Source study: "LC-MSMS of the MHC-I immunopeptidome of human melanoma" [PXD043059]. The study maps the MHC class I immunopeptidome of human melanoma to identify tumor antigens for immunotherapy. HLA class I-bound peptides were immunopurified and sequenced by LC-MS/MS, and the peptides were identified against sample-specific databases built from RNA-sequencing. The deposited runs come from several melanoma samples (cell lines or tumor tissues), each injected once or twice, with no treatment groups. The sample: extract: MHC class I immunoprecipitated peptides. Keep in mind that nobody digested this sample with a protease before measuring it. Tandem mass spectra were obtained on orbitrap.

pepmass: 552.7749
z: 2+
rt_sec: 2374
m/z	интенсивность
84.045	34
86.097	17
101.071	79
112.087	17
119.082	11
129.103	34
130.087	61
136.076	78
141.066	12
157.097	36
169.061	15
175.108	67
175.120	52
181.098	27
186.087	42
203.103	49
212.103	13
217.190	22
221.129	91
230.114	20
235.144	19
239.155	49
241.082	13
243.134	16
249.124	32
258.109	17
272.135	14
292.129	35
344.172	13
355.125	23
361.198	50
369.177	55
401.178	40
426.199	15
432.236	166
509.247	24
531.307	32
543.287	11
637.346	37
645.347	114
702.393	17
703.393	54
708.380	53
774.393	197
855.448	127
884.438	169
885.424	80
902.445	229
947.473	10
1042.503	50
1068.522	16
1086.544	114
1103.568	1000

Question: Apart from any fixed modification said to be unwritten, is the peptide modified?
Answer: No modifications to list.

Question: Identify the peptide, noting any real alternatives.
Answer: TTQENVAWR
Chance of being right: 99%
Other candidates: none found

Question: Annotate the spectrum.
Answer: 84.045 (immonium E-H2O); 101.071 (immonium Q); 112.087 (immonium R-NH3); 175.108 (a2); 175.120 (y1); 203.103 (b2); 344.172 (y2-NH3); 361.198 (y2); 432.236 (y3); 531.307 (y4); 645.347 (y5); 774.393 (y6); 884.438 (y7-H2O); 885.424 (y7-NH3); 902.445 (y7)

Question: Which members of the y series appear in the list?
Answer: y1, y2, y3, y4, y5, y6 and y7.

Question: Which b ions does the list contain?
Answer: b2.

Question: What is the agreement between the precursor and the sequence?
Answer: Computed m/z 552.7753, giving -0.7 ppm error.